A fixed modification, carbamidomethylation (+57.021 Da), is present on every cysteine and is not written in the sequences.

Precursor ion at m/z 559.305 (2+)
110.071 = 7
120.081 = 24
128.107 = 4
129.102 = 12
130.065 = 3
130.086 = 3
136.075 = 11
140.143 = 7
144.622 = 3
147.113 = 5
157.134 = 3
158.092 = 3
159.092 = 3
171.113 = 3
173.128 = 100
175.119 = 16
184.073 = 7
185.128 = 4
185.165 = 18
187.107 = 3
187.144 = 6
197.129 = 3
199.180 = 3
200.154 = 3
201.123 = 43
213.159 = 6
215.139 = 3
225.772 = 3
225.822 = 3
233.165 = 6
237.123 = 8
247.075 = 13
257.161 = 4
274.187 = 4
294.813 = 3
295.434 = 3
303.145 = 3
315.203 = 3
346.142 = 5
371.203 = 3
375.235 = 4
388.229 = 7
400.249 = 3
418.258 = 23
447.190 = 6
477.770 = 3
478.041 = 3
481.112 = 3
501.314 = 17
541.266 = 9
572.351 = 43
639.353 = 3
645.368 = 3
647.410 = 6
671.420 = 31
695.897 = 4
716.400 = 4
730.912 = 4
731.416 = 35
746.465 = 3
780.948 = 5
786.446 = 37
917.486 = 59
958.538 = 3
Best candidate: SIMDVALNVR (near certain, 99%)
Modifications: none
Chemical formula: C47H84N14O15S
Theoretical neutral mass: 1116.5961 Da
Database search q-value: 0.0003
Protein: Carbamoyl phosphate synthase arginine-specific small chain (A0A0F7SLF5)
Identified fragments:
  173.128 a2
  917.486 y8
  572.351 y5
  201.123 b2
  786.446 y7
  671.420 y6
  501.314 y4
  175.119 y1
  247.075 internal MD
  388.229 y3
  447.190 b4
  346.142 internal MDV
  185.128 internal AL
  274.187 y2
  257.161 y2-NH3
  171.113 internal VA
  371.203 y3-NH3
  158.092 y1-NH3
  157.134 internal AL-CO

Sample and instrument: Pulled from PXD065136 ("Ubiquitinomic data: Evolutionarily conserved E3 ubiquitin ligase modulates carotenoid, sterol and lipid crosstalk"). This sample is of Phaffia rhodozyma origin. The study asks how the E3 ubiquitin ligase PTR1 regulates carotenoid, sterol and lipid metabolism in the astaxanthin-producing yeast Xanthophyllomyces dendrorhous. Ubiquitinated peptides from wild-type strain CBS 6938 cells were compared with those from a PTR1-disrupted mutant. Recorded for this sample: strain: CBS 6938; material: cells; time: 12 h culture; extract: K-ε-GG ubiquitin remnant peptide enrichment. Protease used: trypsin. Instrument: Q Exactive HF-X; fragmentation: HCD.